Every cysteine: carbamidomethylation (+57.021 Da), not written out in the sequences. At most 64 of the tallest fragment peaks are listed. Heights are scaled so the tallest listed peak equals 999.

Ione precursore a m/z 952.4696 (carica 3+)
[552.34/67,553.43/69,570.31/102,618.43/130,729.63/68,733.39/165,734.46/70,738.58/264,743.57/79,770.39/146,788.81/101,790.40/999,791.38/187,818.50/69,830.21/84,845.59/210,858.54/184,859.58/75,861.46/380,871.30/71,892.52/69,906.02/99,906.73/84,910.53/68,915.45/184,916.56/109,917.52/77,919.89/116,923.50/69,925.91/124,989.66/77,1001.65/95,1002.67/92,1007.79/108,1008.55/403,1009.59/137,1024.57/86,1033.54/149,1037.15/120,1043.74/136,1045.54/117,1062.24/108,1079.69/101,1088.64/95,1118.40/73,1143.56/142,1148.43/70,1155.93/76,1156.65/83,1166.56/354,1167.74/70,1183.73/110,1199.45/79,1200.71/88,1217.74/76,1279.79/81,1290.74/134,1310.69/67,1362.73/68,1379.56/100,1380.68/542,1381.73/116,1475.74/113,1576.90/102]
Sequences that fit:
- QTIQVSLM(ox)QN(deam)GYPVISAFAGDQDVTR [probable, 95%]
Chemical formula: C123H195N33O43S
Mass error: +2.2 ppm
Bonds covered: 16 of 25
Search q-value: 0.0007
Peak labels: 552.34 = b5-H2O; 553.43 = b5-NH3; 570.31 = b5; 618.43 = y5; 729.63 = y14-H2O²⁺; 733.39 = y6; 734.46 = y6+i; 738.58 = y14²⁺; 770.39 = b7; 788.81 = b14²⁺; 790.40 = y7; 791.38 = y7+i; 845.59 = b15²⁺; 861.46 = y8; 906.02 = y17²⁺; 915.45 = b17-H2O²⁺; 917.52 = b8; 1008.55 = y9; 1009.59 = y9+i; 1024.57 = b19-H2O²⁺; 1033.54 = b19²⁺; 1043.74 = y19²⁺; 1045.54 = b9; 1062.24 = b20²⁺; 1079.69 = y10; 1143.56 = y21²⁺ or b10-NH3; 1166.56 = y11; 1167.74 = y11+i; 1183.73 = b22²⁺; 1217.74 = b11; 1279.79 = y12; 1290.74 = b24²⁺; 1362.73 = b12-H2O; 1380.68 = b12; 1381.73 = b12+i; 1475.74 = y14; 1576.90 = b14

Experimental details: The study's record names Mus musculus and Rattus norvegicus. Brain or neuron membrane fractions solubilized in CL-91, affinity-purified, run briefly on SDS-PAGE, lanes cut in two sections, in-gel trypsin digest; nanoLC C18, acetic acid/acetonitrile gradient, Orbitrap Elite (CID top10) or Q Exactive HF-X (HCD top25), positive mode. Recorded for this sample: material: brain membrane fraction; treatment: affinity purification with anti-NRX1-3; method: Orbitrap Elite, CID top10. The protease here was trypsin. Peptides were fragmented with CID. Fragment tolerance: 0.5 m/z.